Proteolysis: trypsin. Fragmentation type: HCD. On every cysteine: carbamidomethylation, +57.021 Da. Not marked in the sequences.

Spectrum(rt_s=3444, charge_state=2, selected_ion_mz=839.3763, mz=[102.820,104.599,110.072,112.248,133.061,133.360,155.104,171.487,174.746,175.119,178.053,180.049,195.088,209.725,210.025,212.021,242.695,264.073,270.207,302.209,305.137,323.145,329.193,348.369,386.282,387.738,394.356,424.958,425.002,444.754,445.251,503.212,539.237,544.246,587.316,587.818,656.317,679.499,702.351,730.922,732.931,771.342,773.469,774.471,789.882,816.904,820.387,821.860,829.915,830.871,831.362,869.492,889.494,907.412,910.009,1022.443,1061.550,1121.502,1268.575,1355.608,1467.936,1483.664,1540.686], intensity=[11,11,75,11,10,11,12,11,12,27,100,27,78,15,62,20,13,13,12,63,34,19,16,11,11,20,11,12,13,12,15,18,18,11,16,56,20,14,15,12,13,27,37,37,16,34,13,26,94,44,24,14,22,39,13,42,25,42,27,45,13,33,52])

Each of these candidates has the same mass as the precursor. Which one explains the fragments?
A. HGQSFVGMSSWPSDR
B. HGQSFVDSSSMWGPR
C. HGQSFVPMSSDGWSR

Select B (HGQSFVDSSSMWGPR).

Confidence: 99%
Matched peaks: H immonium (110.072), y1 (175.119), b2 (195.088), b3-H2O (305.137), b3 (323.145), y3 (329.193), y9-NH3(2+) (503.212), b5-H2O (539.237), b6 (656.317), b7 (771.342), parent-NH3(2+) (830.871), y8 (907.412), y9 (1022.443), y10 (1121.502), y11 (1268.575), y12 (1355.608), y13 (1483.664), y14 (1540.686)